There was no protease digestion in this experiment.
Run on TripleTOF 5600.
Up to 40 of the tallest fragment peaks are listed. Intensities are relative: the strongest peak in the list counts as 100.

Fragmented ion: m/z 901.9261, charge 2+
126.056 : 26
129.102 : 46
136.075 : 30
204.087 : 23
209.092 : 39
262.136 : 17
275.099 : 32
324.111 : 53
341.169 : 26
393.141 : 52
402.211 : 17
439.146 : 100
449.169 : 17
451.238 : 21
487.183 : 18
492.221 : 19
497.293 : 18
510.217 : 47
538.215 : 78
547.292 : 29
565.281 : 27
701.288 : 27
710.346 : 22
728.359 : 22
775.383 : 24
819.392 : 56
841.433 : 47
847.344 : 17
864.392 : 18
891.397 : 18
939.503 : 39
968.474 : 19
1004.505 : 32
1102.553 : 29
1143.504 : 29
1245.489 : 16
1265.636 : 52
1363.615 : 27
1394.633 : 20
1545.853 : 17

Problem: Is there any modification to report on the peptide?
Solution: Yes, modified as follows: cyclisation to pyroglutamate on the N-terminus.

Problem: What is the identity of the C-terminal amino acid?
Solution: It is aspartate (D).

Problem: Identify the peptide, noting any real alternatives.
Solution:
#1 (-17.03)-QPDDVYYCGIKYIKD | 0.99

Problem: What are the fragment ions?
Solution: y2 at 262.136 | y8 at 939.503 | y9 at 1102.553 | y10 at 1265.636 | b2 at 209.092 | b3 at 324.111 | b4 at 439.146 | b5 at 538.215 | b6 at 701.288 | b7-NH3 at 847.344 | a5 at 510.217 | int(CGIK) at 402.211 | immonium Y at 136.075

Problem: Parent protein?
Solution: Integral membrane protein 2B (ITM2B, Q9Y287), residues 82 to 96.